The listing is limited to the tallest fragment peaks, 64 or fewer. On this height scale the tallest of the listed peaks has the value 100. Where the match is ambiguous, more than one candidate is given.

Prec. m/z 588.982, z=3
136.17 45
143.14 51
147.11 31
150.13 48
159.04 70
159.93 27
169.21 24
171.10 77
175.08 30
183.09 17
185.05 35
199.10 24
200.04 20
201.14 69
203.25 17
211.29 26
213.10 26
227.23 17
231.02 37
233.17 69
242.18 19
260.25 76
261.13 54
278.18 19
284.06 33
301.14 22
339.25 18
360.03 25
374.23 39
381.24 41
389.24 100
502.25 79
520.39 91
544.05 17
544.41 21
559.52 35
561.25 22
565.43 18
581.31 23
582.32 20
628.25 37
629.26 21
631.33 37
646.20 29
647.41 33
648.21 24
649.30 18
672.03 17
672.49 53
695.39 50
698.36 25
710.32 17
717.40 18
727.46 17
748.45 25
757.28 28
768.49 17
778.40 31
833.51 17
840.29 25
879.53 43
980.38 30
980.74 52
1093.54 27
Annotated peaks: 147.11 y1 +K; 260.25 y2 +L; 520.39 y4 +PY; 778.40 y6 +EE; 879.53 y7 +T; 980.74 y8 +T; 1093.54 y9 +I; 833.51 y14(2+); 171.10 b2 +VA; 284.06 b3 +L; 381.24 b4 +P; 544.41 b5 +Y; 672.49 b6 +Q; 672.03 b12(2+); 242.18 y2-18; 143.14 a2; 136.17 immonium Y
Putative IDs: {"VALPYQITTEEPYLK": 0.99}
Modified residues: none; Theoretical neutral mass: 1763.9346 Da; Share of listed intensity explained: 33%; Backbone bonds with an ion: 13 of 14; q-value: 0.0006; Observed mass: 1763.924 Da; Residues whose order the peaks leave open: none

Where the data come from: This one is from Prymnesium parvum. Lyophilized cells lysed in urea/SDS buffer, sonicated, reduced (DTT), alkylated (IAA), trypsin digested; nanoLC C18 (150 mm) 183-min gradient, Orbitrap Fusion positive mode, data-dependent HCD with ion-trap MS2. Experimental condition: strain: 12B1; material: lyophilized cell pellet; extract: tryptic peptides (urea/SDS lysate). Proteins were cut into peptides with trypsin. Measured on Orbitrap Fusion (HCD). Expect fragment mass errors of up to 0.5 m/z.